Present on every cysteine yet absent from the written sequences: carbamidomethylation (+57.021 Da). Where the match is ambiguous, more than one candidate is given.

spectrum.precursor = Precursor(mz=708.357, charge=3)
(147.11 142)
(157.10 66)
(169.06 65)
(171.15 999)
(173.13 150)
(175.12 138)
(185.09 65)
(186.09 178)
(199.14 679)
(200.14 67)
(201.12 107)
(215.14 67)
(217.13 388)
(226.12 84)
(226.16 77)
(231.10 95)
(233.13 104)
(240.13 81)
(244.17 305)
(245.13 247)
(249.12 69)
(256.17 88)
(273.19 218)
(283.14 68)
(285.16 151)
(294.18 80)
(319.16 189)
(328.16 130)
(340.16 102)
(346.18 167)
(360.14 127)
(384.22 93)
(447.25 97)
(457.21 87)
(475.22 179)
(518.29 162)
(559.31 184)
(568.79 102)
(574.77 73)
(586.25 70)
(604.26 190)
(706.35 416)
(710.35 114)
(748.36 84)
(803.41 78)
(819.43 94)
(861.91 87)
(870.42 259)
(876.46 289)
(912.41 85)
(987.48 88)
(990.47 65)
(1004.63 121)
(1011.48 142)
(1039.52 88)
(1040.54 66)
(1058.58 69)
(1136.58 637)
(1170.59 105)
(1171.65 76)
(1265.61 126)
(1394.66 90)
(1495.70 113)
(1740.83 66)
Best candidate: VVGQPFTEEPYGIGMAKGDK
Posterior probability: 99%
Matched intensity: 71%; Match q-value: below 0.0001; Measured neutral mass: 2122.049 Da; Residues whose order the peaks leave open: P5-F6, G14-M15, G18-D19
Peak assignments: 171.15 -> a2; 199.14 -> b2; 1136.58 -> y11; 706.35 -> y7; 217.13 -> internal-PF-CO; 876.46 -> y9; 870.42 -> y16(2+); 245.13 -> internal-PF; 604.26 -> internal-PFTEE; 319.16 -> y3; 475.22 -> internal-PFTE; 186.09 -> internal-GQ; 346.18 -> internal-PFT; 518.29 -> y5; 285.16 -> internal-VGQ; 147.11 -> y1; 328.16 -> internal-PFT-H2O; 360.14 -> internal-TEE; 1265.61 -> y12; 1495.70 -> y14; 568.79 -> y11(2+); 447.25 -> y4; 231.10 -> internal-TE; 819.43 -> y8; 384.22 -> b4; 1394.66 -> y13; 987.48 -> b9; 256.17 -> b3; 1039.52 -> y10; 861.91 -> y16-NH3(2+); 226.12 -> internal-QP; 748.36 -> y14(2+); 249.12 -> internal-FT; 283.14 -> internal-GQP; 200.14 -> internal-AK; 157.10 -> internal-VG

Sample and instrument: The biological source of the sample is Streptomyces peucetius subsp. caesius. Digestion was done with trypsin. Run on Q Exactive HF, fragmented with HCD.